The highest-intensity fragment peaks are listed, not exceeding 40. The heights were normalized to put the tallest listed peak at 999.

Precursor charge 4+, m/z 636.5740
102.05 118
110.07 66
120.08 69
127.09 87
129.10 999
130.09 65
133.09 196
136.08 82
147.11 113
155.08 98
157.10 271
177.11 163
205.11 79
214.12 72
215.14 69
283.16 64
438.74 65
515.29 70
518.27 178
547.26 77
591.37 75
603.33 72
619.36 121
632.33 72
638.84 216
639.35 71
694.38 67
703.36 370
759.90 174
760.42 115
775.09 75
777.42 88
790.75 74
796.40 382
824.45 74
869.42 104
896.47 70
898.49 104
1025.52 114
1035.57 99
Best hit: GVGPVKENDEIEAGIHGLVSM[+15.9949]TFK, probability 0.90
PTMs: oxidation on M21
Chemical formula: C111H179N29O37S
Theoretical neutral mass: 2542.2737 Da
Explained intensity: 59%
From protein: Oxaloacetate tautomerase FAHD1, mitochondrial (FAHD1, Q6P587)
Location: 192-215
Precursor neutral mass: 2542.267 Da
Assignments:
| m/z | ion |
|---|---|
| 102.05 | immonium E |
| 110.07 | immonium H |
| 120.08 | immonium F |
| 127.09 | int. GP-CO |
| 129.10 | a2 |
| 130.09 | y1-NH3 |
| 147.11 | y1 |
| 155.08 | int. GP |
| 157.10 | b2 |
| 214.12 | b3 |
| 518.27 | y9 2+ |
| 638.84 | y12 2+ |
| 703.36 | y13 2+ |
| 759.90 | y14 2+ |
| 796.40 | y22 3+ |

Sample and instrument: Source organism: Homo sapiens. Protein digestion was performed with trypsin. The data were collected using HCD fragmentation.